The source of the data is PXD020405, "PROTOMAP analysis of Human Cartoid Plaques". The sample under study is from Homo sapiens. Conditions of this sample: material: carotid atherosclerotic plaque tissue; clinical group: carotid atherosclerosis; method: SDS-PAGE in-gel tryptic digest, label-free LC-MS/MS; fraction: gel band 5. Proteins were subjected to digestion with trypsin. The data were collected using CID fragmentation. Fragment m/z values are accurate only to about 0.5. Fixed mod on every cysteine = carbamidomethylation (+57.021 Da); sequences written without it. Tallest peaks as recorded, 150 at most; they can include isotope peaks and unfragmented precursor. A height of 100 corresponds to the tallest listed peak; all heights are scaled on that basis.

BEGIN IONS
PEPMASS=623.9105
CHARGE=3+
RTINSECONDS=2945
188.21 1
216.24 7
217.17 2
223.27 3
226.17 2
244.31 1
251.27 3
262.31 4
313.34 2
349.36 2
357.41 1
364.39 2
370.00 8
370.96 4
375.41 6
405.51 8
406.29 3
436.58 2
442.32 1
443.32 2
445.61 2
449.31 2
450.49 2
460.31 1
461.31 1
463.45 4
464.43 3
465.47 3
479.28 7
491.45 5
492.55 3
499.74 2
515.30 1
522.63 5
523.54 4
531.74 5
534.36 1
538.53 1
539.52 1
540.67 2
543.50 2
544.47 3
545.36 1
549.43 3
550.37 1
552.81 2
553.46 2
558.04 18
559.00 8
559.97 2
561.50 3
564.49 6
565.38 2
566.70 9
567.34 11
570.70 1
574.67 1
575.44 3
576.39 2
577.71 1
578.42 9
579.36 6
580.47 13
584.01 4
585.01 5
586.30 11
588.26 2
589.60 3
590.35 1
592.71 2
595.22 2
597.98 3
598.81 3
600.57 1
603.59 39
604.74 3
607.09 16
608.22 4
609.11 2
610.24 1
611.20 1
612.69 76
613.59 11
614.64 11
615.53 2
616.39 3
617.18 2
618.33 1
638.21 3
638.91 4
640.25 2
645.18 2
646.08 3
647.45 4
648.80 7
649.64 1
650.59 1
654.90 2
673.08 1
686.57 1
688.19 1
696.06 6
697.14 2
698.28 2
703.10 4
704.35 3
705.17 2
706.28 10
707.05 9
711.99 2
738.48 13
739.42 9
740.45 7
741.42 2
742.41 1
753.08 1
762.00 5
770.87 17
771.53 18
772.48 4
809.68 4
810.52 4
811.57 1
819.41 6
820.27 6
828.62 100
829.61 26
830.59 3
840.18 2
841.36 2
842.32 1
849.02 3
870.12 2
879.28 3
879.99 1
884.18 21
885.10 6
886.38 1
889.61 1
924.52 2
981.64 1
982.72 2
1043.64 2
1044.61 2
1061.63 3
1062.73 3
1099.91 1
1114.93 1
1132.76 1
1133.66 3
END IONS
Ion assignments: 216.24 [b(2)]; 370.00 [y(5)(2+)]; 558.04 [b(10)-H2O(2+) or b(5)-NH3]; 566.70 [b(10)(2+)]; 578.42 [y(4)]; 586.30 [y(14)(3+)]; 706.28 [y(11)(2+)]; 738.48 [y(5)]
Potential peptides:
  NTDEDKWGDACDNCR[+14.0157] - 0.55
  NTDEDKWGDACD[+14.0157]NCR - 0.30
Observed mass: 1868.710 Da